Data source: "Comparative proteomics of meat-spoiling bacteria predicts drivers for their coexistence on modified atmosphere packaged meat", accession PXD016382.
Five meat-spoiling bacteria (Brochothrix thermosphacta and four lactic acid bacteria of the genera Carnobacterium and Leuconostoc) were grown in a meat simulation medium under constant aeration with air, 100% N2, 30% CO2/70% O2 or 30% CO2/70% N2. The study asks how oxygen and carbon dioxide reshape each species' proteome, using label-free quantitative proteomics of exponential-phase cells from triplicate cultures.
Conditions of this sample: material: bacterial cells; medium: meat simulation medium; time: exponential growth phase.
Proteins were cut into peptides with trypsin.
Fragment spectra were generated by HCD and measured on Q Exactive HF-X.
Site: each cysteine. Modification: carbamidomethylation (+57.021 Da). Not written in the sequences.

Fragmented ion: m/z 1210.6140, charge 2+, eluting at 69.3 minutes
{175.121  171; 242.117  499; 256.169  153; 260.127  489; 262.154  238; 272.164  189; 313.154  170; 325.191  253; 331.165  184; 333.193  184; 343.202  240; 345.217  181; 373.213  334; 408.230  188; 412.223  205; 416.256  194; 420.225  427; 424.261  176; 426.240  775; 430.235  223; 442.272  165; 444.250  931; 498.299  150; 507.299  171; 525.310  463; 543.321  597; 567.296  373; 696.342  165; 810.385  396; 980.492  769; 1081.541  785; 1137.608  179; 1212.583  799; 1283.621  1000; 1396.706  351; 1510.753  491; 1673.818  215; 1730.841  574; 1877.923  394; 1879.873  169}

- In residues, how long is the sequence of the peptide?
  Residues: 23.

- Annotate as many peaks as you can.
  1283.62: y12
444.25: b5
1212.58: y11
1081.54: y10
426.24: b5-H2O
980.49: y9
543.32: b6
1730.84: y16
242.12: b3-H2O
1510.75: y14
260.13: b3
525.31: b6-H2O
420.23: y4
810.39: y7
1877.92: y17
567.30: y5
1396.71: y13
373.21: b4
343.20: int SALA
262.15: y2
1673.82: y15
416.26: a5
272.16: int SAL
333.19: y3
345.22: a4
1137.61: b11
175.12: y1
696.34: y6
256.17: int ALA

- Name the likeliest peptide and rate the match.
  TSALAVFGYNLAMTGLNEFSASR - secure